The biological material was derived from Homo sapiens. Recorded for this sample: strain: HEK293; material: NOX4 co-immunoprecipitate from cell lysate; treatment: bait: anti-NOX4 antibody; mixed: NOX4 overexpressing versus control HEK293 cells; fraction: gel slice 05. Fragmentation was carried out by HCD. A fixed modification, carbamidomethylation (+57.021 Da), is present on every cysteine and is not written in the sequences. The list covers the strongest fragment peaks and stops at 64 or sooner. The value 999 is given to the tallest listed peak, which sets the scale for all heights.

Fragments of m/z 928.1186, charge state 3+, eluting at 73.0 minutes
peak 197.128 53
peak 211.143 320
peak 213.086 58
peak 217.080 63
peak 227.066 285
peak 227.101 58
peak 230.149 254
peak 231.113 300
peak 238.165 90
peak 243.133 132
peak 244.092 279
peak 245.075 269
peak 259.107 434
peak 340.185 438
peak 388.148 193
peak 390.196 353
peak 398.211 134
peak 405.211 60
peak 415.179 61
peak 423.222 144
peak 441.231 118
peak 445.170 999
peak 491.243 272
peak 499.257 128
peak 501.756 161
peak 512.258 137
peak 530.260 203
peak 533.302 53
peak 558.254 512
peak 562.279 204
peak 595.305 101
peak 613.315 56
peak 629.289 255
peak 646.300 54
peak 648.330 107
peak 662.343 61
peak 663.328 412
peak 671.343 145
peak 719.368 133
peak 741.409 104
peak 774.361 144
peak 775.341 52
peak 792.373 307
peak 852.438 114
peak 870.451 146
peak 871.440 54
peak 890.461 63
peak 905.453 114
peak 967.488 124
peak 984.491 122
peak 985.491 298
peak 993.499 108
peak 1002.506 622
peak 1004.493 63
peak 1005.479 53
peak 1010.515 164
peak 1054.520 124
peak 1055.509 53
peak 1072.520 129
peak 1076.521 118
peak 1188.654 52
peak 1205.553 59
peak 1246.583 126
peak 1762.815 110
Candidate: QFEGLADKLSFGLEDEPLETATKEN picked at isotope +1 80%; else Q(+0.98)FEGLADKLSFGLEDEPLETATKEN 10%
Either deamidation, or the instrument picked a heavier isotope.
Observed mass: 2781.334 Da (M+1 peak)
Peak annotations (top candidate):
445.17	b4-17
558.25	b5-17
340.19	internal EPL
259.11	b2-17
663.33	y6
390.20	y3
211.14	internal PL
792.37	y7
985.49	b9-17
244.09	y2-18
491.24	y4
245.08	y2-17
629.29	b6-17
230.15	internal TK
562.28	y5
388.15	b3-17
501.76	y9^2
774.36	y7-18
243.13	internal LE
1072.52	b10-17
1246.58	y11
984.49	y9-18
441.23	internal PLET
905.45	y8
1762.82	b16-17
415.18	internal GLED
405.21	internal LSFG
227.10	internal EP
613.32	internal PLETAT
646.30	y6-17
775.34	y7-17